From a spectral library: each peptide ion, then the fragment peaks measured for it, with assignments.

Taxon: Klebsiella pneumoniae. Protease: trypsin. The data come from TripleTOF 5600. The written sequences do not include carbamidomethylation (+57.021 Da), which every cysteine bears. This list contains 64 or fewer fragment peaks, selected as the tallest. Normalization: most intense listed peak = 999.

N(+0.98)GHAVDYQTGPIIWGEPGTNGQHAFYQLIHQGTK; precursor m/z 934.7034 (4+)
256.1278;78 = int TGP
262.0854;300
266.1245;224 = int QH
268.1645;86 = int GPI
272.1746;215
305.1833;89 = y3
310.1148;258 = b3
330.0610;131
341.2193;90
356.1233;103
369.2159;80 = int TGPI
373.1481;87 = int WGE
381.1525;324 = b4
415.2311;231 = y4-H2O
416.2161;319 = y4-NH3
428.0387;82
433.2397;339 = y4
480.2199;508 = b5
501.2777;202
508.0041;96
513.7169;261 = b10-H2O²⁺
522.7255;103 = b10²⁺
555.2497;78 = int PGTNGQ
562.2426;73 = b11-H2O²⁺
570.2993;970 = y5
577.2436;99 = b6-H2O
595.2484;361 = b6
613.7947;209
614.7771;73
619.2938;79
683.3843;278 = y6
692.3066;230
738.3928;514
748.3724;83
758.3071;463 = b7
763.3538;96
796.4678;209 = y7
886.3674;457 = b8
910.4147;93 = b17-NH3²⁺
924.5278;199 = y8
969.4123;123 = b9-H2O
987.4162;266 = b9
990.4911;270 = y18-NH3²⁺
999.0046;937 = y18²⁺
1000.4852;108
1026.4331;261 = b10-H2O
1043.4500;97
1044.4358;999 = b10
1055.0225;105 = y19-NH3²⁺
1074.4979;97 = b21-H2O²⁺
1084.0306;103
1087.5875;287 = y9
1092.0327;280 = y20²⁺
1097.5284;98
1185.5941;453
1234.6549;287 = y10
1254.5808;506 = b12
1305.6880;314 = y11
1314.6069;101
1367.6603;286 = b13
1427.6982;221
1428.7561;97
1442.7518;226 = y12
1443.7603;278 = y12+i
How sure: 95%